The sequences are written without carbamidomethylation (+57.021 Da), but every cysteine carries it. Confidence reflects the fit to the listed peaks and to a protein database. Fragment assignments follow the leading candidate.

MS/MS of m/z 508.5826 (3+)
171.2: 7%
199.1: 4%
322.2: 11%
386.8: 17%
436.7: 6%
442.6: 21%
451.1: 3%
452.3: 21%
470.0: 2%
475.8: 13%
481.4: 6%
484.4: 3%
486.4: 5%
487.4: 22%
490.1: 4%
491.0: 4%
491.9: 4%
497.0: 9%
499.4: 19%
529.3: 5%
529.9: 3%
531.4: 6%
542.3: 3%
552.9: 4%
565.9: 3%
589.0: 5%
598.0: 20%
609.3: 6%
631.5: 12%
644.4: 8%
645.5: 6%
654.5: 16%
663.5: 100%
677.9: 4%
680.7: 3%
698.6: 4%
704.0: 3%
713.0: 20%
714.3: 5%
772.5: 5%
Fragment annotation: a2 = 171.2, b2 = 199.1, y11^3 = 442.6, y12^3 = 475.8, b9^2 = 491.9, y9^2 = 529.3, y4 = 542.3, y10^2 = 598.0, y11-H2O^2 = 654.5, y11^2 = 663.5, y12^2 = 713.0, y6 = 714.3
Matches:
#1 VVMHTNKGDM[Oxidation]TFK 0.90
Error: -0.8 ppm | Intensity explained: 52% | Bond coverage: 6 of 12 | From protein: Putative peptidyl-prolyl cis-trans isomerase (SAV0954, Q99VD4) | Residues: 18-30 | Protein's organism: Staphylococcus aureus | Order not fixed by the main ion series: T5-K7, G8-D9, M10-K13

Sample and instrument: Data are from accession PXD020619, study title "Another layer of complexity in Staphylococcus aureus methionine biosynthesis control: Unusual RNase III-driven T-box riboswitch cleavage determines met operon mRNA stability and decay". Species sampled: Staphylococcus aureus subsp. aureus str. Newman. Conditions of this sample: strain: Newman; material: cells; medium: chemically defined medium without methionine; treatment: methionine addition after methionine deprivation; dose: 10 mM methionine; time: 60 min after methionine addition; method: Orbitrap Elite, label-free. The sample was digested using trypsin. Fragmentation = CID. Low-resolution MS/MS; allow 0.5 m/z on fragment masses.